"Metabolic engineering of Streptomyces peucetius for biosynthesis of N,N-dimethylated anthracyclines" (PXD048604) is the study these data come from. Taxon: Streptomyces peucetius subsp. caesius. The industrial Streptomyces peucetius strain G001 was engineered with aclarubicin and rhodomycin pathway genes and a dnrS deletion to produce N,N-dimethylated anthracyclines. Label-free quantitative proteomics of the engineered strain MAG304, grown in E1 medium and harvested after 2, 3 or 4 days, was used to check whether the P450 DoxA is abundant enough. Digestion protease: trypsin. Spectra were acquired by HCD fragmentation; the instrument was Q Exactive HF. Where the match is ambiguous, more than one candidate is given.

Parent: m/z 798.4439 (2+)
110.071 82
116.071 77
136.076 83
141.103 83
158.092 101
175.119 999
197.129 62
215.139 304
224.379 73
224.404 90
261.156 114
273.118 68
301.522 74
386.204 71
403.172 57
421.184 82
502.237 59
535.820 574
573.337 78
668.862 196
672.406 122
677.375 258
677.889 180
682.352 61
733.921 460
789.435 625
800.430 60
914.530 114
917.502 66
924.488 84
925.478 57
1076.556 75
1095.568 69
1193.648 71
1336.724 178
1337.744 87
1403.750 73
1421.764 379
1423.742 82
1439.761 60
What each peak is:
175.119 y1 +R
573.337 y5
672.406 y6 +V
914.530 y8 +LE
535.820 y9++ +R
677.375 y12++ +PAD
733.921 y13++ +I
682.352 b6
1193.648 b11
1421.764 b13 +LD
158.092 y1-NH3
273.118 y2-NH3
386.204 y3-NH3
1336.724 y12-NH3
668.862 y12-NH3++
1403.750 b13-H2O
215.139 a2
789.435 prec-H2O++
What it could be:
1. EIPADRLEVAVLDR | firm, 99%
Modifications: none
Formula: C69H118N20O23
Mass error: +3.4 ppm
Intensity explained: 73%
Bonds covered: 8 of 13
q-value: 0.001
Precursor neutral mass: 1594.873 Da